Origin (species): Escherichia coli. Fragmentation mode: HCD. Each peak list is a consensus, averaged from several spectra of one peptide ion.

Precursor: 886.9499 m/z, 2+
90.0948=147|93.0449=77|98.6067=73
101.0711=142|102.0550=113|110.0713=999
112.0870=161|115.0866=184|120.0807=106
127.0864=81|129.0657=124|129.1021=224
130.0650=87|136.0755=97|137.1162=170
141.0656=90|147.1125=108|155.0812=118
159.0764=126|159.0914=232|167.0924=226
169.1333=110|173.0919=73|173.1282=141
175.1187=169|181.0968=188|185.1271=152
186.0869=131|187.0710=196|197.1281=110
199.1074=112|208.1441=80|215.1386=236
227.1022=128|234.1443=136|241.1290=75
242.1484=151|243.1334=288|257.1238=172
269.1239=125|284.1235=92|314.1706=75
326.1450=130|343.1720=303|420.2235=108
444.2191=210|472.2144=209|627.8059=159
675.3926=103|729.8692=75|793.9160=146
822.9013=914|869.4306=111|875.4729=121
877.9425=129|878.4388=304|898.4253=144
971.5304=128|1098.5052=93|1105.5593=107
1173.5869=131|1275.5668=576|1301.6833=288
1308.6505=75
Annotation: 102.0550 is E immonium, 112.0870 is R-NH3 immonium, 129.1021 is y1-H2O+, 147.1125 is y1+, 159.0764 is a2+, 159.0914 is W immonium, 187.0710 is b2+, 234.1443 is y2+, 326.1450 is b3-NH3+, 343.1720 is b3+, 420.2235 is y3+, 444.2191 is a4+, 472.2144 is b4+, 627.8059 is b11++, 675.3926 is y5+, 793.9160 is y13++, 875.4729 is y7+, 877.9425 is precursor-H2O++, 878.4388 is precursor-NH3++, 898.4253 is b8+, 1098.5052 is b10+, 1105.5593 is y9+, 1301.6833 is y11+
Suggested sequence: GEREPVTEAERVWSK
Posterior probability: 0.99
Monoisotopic mass: 1771.8853 Da; Intensity explained: 34%; Cleavages seen: 10 of 14; Organism: Escherichia coli